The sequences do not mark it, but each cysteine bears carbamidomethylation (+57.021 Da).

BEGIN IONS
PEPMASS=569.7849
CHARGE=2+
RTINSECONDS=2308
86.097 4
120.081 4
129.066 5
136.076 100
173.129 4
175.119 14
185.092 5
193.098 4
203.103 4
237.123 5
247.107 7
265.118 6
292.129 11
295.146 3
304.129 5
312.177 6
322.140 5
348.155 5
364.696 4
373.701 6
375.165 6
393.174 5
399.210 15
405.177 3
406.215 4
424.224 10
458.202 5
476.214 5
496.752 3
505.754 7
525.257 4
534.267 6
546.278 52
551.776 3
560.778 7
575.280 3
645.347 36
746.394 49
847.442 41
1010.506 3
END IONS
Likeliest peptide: AGYTTVFSHR
Confidence: very strong
Also possible: none found
Modifications: none
Formula: C51H75N15O15
Monoisotopic mass: 1137.5567 Da
Error: -1.3 ppm
Intensity explained: 93%
Bonds covered: 9 of 9
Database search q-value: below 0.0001
Protein: Enolase (eno, A0A3G8M187)
Explained peaks: y1 (175.12), y2 (312.18), y3 (399.21), y4 (546.28), y5 (645.35), y6 (746.39), y6²⁺ (373.70), y7 (847.44), y7²⁺ (424.22), y8 (1010.51), y8²⁺ (505.75), y9²⁺ (534.27), b2 (129.07), b3 (292.13), b4 (393.17), y6-H2O²⁺ (364.70), y8-H2O²⁺ (496.75), y9-H2O²⁺ (525.26), b4-H2O (375.17), b5-H2O (476.21), b6-H2O (575.28), prec-H2O²⁺ (560.78), int TT-H2O (185.09), int TT (203.10), int YT-CO (237.12), int YT-H2O (247.11), int YT (265.12), int GYT-H2O (304.13), int GYT (322.14), immonium F (120.08), immonium Y (136.08)

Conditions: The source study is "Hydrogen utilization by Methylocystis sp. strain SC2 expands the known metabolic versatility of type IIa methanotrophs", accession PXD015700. The sample comes from Methylocystis hydrogenophila. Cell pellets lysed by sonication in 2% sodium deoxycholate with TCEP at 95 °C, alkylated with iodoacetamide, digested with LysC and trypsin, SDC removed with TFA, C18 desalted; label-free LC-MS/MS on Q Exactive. Experimental condition: strain: SC2; material: cells. Proteins were cut into peptides with trypsin. The instrument used was Q Exactive.